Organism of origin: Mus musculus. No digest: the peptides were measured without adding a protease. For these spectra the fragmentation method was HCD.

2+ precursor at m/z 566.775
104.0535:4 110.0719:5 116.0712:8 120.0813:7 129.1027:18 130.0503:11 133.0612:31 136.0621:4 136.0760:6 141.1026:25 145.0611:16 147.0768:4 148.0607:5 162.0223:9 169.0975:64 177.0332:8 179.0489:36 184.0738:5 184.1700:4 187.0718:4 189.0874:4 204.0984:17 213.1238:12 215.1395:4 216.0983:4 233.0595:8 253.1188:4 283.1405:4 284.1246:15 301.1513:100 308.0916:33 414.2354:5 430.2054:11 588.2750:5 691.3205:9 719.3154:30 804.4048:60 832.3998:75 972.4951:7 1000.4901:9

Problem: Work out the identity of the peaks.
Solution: 133.0612: y1 | 204.0984: y2 | 301.1513: y3 | 414.2354: y4 | 430.2054: b4 | 588.2750: b6 | 719.3154: b7 | 832.3998: b8 | 1000.4901: b10 | 187.0718: y2-NH3 | 283.1405: y3-H2O | 284.1246: y3-NH3 | 691.3205: a7 | 804.4048: a8 | 972.4951: a10 | 141.1026: internal PA-CO | 169.0975: internal PA | 104.0535: immonium M

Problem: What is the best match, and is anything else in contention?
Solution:
1) RTGDTGMLPAN | 99%